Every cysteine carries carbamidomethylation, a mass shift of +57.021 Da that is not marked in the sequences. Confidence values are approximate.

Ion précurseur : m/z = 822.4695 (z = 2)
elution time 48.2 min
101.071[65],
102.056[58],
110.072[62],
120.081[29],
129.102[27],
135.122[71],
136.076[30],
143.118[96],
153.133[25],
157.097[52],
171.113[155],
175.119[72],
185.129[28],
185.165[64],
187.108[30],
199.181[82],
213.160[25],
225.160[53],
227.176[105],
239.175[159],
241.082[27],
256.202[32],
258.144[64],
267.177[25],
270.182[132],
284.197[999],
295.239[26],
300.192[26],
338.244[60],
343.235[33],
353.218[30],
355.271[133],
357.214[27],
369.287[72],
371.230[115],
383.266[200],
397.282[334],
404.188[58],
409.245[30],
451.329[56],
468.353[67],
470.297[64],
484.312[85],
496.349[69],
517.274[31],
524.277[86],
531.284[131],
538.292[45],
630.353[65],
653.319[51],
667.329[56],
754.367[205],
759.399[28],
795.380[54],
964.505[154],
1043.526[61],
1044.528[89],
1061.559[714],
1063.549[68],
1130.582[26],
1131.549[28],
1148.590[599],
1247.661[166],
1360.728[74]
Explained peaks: 284.20 = b3, 1061.56 = y9, 1148.59 = y10, 397.28 = b4, 754.37 = y6, 1247.66 = y11, 171.11 = b2, 964.51 = y8, 531.28 = y9++, 227.18 = int. LI, 143.12 = a2, 1044.53 = y9-NH3, 524.28 = y4, 199.18 = int. LI-CO, 369.29 = a4, 135.12 = y1-H2O, 496.35 = b5, 468.35 = a5, 101.07 = imm. Q, 185.17 = int. LV-CO, 102.06 = imm. E, 667.33 = int. PPITEE, 653.32 = y5, 538.29 = int. PPITE, 256.20 = a3, 187.11 = int. VS, 409.25 = int. PPIT, 300.19 = int. LVS, 1130.58 = y10-H2O, 153.13 = y1, 213.16 = int. LV, 267.18 = y2
Potential peptides:
#1 GLILVSPPITEEQNK(+6.02): near certain
Molecular formula: C67[13C]6H124N18O24 | Precursor mass error: +0.4 ppm | Cleavages seen: 11 of 14 | From protein: Kinesin-like protein KIF20B (Kif20b, Q80WE4) | Organism: Mus musculus

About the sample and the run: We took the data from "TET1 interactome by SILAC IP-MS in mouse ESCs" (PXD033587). Sample: Mus musculus. Sample details: material: embryonic stem cells; silac mix: Tet1 FLAG IP (light) vs empty vector IP (heavy). enzyme=trypsin. MS/MS on LTQ Orbitrap Velos, fragmentation by HCD.